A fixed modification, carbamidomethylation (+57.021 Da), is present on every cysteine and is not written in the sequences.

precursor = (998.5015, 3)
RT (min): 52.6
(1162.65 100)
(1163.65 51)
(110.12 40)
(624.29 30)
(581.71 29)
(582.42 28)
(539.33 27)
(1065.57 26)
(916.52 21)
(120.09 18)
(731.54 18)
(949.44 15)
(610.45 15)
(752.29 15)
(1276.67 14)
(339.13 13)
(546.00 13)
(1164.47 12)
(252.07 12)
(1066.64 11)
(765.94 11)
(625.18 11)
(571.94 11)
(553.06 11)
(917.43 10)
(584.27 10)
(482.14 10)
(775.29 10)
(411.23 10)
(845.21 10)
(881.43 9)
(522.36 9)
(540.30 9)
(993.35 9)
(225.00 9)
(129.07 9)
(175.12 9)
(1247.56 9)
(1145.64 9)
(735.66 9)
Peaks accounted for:
| m/z | ion |
|---|---|
| 175.12 | y1+ +R |
| 539.33 | y5+ |
| 610.45 | y6+ +A |
| 881.43 | y9+ +EAA |
| 1065.57 | y11+ +PS |
| 1162.65 | y12+ +P |
| 1276.67 | y13+ +N |
| 1247.56 | b13+ |
| 624.29 | b13++ |
| 916.52 | b18++ |
| 522.36 | y5-NH3+ |
| 1145.64 | y12-NH3+ |
| 110.12 | H immonium |
| 120.09 | F immonium |
| 540.30 | y5+ isotope |
| 1066.64 | y11+ isotope |
| 1163.65 | y12+ isotope |
Proposed sequence: VSAGR[Dimethyl]GSMSSGLEFVSHNPPSEAAAPPVAR
Probability correct: 0.35
Alternative assignments: anything else (prob. 0.65)

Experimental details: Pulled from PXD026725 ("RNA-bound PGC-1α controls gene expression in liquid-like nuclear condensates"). In terms of species, the sample is from Mus musculus. The study asks how the C-terminal domain of the transcriptional coactivator PGC-1α binds RNA and assembles protein complexes in muscle cells. Recombinant His-tagged PGC-1α CTD was used to pull down interacting proteins from C2C12 myotube nuclear extracts, with or without RNase treatment, against no-bait controls; TMT proteomics was also performed. Enzyme used for proteolysis: trypsin. Low-resolution MS/MS; allow 0.5 m/z on fragment masses.